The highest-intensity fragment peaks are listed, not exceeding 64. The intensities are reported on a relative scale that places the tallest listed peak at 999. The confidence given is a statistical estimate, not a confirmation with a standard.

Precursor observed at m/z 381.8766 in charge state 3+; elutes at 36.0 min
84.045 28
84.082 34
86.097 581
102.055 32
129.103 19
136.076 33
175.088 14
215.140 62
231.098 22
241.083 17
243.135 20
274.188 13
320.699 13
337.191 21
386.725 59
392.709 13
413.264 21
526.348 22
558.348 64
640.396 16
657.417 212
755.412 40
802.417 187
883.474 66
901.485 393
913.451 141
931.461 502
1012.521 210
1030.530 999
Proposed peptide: LEEIKNRQN, 60%; IEERARQEI, 20%; another sequence or form, 20%
Different peptides fit this precursor.
Annotated peaks for the first candidate:
84.045 28 imm E-18
84.082 34 imm K-17
86.097 581 imm L/I
102.055 32 imm E
129.103 19 ?
136.076 33 ?
175.088 14 ?
215.140 62 a2
231.098 22 ?
241.083 17 ?
243.135 20 b2
274.188 13 ?
320.699 13 ?
337.191 21 ?
386.725 59 y6^2
392.709 13 ?
413.264 21 ?
526.348 22 ?
558.348 64 ?
640.396 16 ?
657.417 212 ?
755.412 40 y6-17
802.417 187 ?
883.474 66 y7-18
901.485 393 y7
913.451 141 ?
931.461 502 ?
1012.521 210 y8-18
1030.530 999 y8

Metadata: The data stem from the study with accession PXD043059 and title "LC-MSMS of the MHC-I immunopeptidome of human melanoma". Source species: Homo sapiens. Sample conditions: extract: MHC class I immunoprecipitated peptides. Digestion enzyme: none used. Recorded on orbitrap.